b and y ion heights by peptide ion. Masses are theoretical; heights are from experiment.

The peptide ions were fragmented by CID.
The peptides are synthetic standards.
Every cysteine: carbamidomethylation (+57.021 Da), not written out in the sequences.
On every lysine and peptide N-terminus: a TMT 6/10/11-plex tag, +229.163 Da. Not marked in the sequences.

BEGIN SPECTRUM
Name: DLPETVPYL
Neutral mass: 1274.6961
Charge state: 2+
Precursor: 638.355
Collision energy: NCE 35
# mass/charge	I(rel)	assignment
295.17	20	y_2
392.22	709	y_3
491.29	20	y_4
884.49	999	b_6
END SPECTRUM

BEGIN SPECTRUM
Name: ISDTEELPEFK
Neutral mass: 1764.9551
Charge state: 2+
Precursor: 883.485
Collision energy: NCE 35
# mass/charge	I(rel)	assignment
343.25	120	b_1
376.28	150	y_1
430.29	100	b_2
431.77	10	y_5++
523.34	290	y_2
545.31	779	b_3
646.36	60	b_4
652.39	30	y_3
712.36	10	y_10++
749.44	999	y_4
775.40	200	b_5
862.52	280	y_5
904.45	430	b_6
991.57	140	y_6
1017.53	669	b_7
1114.58	20	b_8
1120.61	60	y_7
1221.66	669	y_8
1243.63	140	b_9
1336.68	80	y_9
1390.69	70	b_10
1423.72	220	y_10
END SPECTRUM

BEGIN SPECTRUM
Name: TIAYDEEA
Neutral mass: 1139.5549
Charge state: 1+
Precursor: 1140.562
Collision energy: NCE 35
# mass/charge	I(rel)	assignment
331.22	30	b_1
444.30	150	b_2
515.34	230	b_3
678.40	200	b_4
793.43	999	b_5
810.35	10	y_7
922.47	420	b_6
1051.51	719	b_7
END SPECTRUM